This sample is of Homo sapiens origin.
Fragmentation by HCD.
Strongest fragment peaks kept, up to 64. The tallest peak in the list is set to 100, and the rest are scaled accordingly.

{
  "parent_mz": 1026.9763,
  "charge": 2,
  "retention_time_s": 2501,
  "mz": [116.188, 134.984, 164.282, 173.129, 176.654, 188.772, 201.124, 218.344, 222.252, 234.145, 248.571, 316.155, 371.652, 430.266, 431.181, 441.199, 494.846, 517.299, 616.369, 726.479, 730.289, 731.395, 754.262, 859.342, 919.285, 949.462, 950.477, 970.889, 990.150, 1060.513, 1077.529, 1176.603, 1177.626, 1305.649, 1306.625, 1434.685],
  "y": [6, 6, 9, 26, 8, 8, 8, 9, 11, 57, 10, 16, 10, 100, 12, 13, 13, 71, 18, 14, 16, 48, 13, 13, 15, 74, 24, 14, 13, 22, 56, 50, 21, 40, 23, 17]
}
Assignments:
- 173.129: a2
- 201.124: b2
- 234.145: y2
- 316.155: b3
- 430.266: y4
- 431.181: b4
- 517.299: y5
- 616.369: y6
- 730.289: b7-18
- 731.395: y7
- 859.342: b8-18
- 949.462: y9
- 1060.513: y10-17
- 1077.529: y10
- 1176.603: y11
- 1305.649: y12
- 1434.685: y13
Leading candidate: SLDDSTEEVQSMDVSPVSK (prob. 99%)
Elemental formula: C83H137N21O37S; Calculated monoisotopic mass: 2051.9205 Da; Error: +8.5 ppm; From protein: MAP7 domain-containing protein 2 (MAP7D2, Q96T17); Residues: 636-654; Neutral mass: 2051.938 Da